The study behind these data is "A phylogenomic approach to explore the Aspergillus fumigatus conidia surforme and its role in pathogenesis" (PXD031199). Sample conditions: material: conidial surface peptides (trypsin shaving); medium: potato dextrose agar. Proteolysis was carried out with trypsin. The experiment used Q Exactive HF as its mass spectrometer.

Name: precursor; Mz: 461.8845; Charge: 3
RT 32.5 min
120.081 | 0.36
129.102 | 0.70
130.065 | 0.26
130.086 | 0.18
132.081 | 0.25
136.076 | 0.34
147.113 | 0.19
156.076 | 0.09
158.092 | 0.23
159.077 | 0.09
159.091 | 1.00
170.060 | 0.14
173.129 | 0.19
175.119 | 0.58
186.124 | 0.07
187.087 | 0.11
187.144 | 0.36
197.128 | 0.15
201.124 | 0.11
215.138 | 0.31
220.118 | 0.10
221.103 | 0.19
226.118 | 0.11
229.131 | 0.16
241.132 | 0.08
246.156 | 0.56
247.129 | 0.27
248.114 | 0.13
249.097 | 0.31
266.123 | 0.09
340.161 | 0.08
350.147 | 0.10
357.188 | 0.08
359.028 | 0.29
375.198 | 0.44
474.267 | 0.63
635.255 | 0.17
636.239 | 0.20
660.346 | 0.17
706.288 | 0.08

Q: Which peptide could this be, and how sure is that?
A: QHTNGDAWVEAR
Probability correct: 99%

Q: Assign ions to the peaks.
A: 158.092 (y1-NH3), 159.091 (imm(W)), 175.119 (y1), 229.131 (y2-NH3), 246.156 (y2), 248.114 (b2-H2O), 249.097 (b2-NH3), 266.123 (b2), 350.147 (b3-NH3), 357.188 (y3-H2O), 375.198 (y3), 474.267 (y4), 635.255 (b6-H2O), 636.239 (b6-NH3), 660.346 (y5), 706.288 (b7-H2O)

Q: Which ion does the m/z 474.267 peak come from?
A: That peak, m/z 474.267, is y4: the last 4 residues (VEAR), charge 1+.